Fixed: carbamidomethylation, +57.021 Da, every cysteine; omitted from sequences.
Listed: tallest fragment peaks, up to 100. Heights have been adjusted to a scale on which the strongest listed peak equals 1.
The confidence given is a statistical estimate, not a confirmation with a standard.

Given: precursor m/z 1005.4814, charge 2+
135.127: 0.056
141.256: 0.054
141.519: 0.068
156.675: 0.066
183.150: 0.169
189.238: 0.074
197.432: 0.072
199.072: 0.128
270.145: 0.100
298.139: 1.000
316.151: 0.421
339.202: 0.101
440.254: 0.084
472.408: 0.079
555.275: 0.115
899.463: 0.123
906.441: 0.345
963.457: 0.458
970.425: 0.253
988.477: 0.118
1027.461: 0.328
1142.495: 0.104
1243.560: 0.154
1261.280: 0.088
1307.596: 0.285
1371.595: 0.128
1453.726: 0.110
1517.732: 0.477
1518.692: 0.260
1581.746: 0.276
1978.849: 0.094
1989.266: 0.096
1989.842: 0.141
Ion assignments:
| m/z | ion |
|---|---|
| 970.425 | y_8 |
| 1027.461 | y_9 |
| 1142.495 | y_10 |
| 1371.595 | y_13 |
| 1581.746 | y_15 |
| 316.151 | b_3 |
| 906.441 | y_8-CH4SO |
| 963.457 | y_9-CH4SO |
| 1307.596 | y_13-CH4SO |
| 1517.732 | y_15-CH4SO |
| 199.072 | b_2-H2O |
| 298.139 | b_3-H2O |
| 339.202 | internal-PLGA |
| 440.254 | internal-PLGAT |
| 555.275 | internal-PLGATD |
Proposed peptides:
  DTVLPLGATDGPPTM[Oxidation]M[Oxidation]SFK (fairly high, 90%)
Elemental formula: C87H140N20O30S2 | Calculated mass: 2008.9486 Da | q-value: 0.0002 | Precursor neutral mass: 2008.948 Da | Residues the ladder does not order: D1-V3, P5-L6, G7-T9, P12-K19

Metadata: Species listed for the study: Spodoptera frugiperda and Trichoplusia ni. The proteins had been digested by trypsin. Fragment peaks have been charge-reduced to 1+ wherever their charge could be determined.